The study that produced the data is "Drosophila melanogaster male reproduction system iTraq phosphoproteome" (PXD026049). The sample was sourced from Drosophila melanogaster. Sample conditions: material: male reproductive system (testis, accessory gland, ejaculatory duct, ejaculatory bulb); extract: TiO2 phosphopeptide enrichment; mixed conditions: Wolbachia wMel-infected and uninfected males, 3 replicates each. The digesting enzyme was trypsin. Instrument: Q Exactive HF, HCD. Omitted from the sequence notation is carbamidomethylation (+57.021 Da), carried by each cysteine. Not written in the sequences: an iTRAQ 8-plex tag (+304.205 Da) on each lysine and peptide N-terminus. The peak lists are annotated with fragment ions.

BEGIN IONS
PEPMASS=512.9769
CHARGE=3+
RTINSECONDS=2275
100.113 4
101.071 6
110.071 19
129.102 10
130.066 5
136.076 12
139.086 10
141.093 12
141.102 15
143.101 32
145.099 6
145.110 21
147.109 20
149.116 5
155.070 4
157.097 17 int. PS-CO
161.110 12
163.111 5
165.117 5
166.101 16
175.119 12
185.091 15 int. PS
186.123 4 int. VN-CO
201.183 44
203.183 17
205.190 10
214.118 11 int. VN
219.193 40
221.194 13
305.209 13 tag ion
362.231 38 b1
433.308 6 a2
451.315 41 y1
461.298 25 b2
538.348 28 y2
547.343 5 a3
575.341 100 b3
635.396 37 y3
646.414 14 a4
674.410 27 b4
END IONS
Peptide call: GVNVLDPSK
Conf.: 99%
Close rivals: -
Modified residues: only the fixed ones
Molecular formula: C54[13C]14H117N17[15N]2O20
Backbone bonds with an ion: 7 of 8
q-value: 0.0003
Protein: Cytosolic Prostaglandin E synthase (cPges, Q9VH95)
Position in protein: 45-53
Species: Drosophila melanogaster
Order not fixed by the main ion series: L5-D6